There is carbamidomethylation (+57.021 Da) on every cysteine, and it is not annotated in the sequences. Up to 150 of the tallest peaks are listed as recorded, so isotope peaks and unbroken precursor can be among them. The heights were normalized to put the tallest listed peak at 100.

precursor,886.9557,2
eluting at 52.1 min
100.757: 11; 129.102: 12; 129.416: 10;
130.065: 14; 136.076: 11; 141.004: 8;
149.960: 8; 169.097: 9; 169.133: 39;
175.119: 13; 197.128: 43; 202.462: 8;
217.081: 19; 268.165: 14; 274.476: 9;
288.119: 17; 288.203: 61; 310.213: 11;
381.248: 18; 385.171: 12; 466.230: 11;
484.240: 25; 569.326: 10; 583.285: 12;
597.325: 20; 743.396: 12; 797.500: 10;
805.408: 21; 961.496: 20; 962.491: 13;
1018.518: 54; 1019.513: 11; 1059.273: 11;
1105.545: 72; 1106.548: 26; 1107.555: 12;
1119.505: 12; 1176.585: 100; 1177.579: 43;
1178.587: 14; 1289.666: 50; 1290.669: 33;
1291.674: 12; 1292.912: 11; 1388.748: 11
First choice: TDAPVIASGGVSSLDDLR [high]
PTMs: none
Error: +0.9 ppm
Share of listed intensity explained: 85%
From protein: Phosphoribosyl isomerase A (priA, P9WMM5)
Protein's organism: Mycobacterium tuberculosis
Residues whose order the peaks leave open: T1-D2, G10-V11, S12-D16
Ion assignments: 169.097 = internal AP, 169.133 = internal PV-CO, 175.119 = y1, 197.128 = internal PV, 217.081 = b2, 268.165 = internal APV, 288.119 = b3, 288.203 = y2, 310.213 = internal PVI, 381.248 = internal APVI, 385.171 = b4, 466.230 = b5-H2O, 484.240 = b5, 569.326 = a6, 597.325 = b6, 743.396 = y15^2, 805.408 = y7, 961.496 = y9, 962.491 = y9+i, 1018.518 = y10, 1019.513 = y10+i, 1105.545 = y11, 1106.548 = y11+i, 1107.555 = y11+2i, 1176.585 = y12, 1177.579 = y12+i, 1178.587 = y12+2i, 1289.666 = y13, 1290.669 = y13+i, 1291.674 = y13+2i, 1388.748 = y14

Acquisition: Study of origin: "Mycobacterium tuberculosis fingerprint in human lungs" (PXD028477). The study's record names Homo sapiens and Mycobacterium tuberculosis H37Rv. Recorded for this sample: material: exhaled breath condensate; extract: total protein, trypsin digest. Proteolysis: trypsin. The spectra were recorded on Q Exactive HF-X.